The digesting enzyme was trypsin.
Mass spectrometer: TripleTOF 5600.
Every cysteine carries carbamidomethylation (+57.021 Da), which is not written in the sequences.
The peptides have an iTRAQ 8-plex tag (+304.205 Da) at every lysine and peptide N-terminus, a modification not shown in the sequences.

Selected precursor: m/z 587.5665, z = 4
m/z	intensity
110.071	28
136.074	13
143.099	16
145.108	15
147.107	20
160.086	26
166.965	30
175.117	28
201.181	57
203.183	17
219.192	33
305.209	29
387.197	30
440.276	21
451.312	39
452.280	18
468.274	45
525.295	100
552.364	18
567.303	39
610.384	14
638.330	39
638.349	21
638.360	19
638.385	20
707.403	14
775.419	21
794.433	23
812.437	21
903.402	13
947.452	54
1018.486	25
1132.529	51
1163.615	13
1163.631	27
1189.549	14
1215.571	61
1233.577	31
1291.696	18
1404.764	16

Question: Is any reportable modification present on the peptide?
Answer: Nope.

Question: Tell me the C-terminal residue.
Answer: Arginine, R.

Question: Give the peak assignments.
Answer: {"175.12": "y1", "387.20": "y3", "1163.63": "y7", "1291.70": "y8", "1404.76": "y9", "468.27": "b1", "525.30": "b2", "638.39": "b3", "812.44": "b5", "707.40": "b4-H2O", "794.43": "b5-H2O", "440.28": "a1", "610.38": "a3", "136.07": "immonium Y", "305.21": "whole tag"}

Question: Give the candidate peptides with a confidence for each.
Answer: YGISSMIQSQEKPDR
ID confidence: 99%

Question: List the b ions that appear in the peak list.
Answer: b1, b2, b3 and b5.

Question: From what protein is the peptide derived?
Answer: Aspartate--tRNA ligase, cytoplasmic (Dars1, Q922B2), residues 29 to 43.

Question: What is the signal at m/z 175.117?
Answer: mz=175.117; ion=y1; description=the last residue (R), charge 1+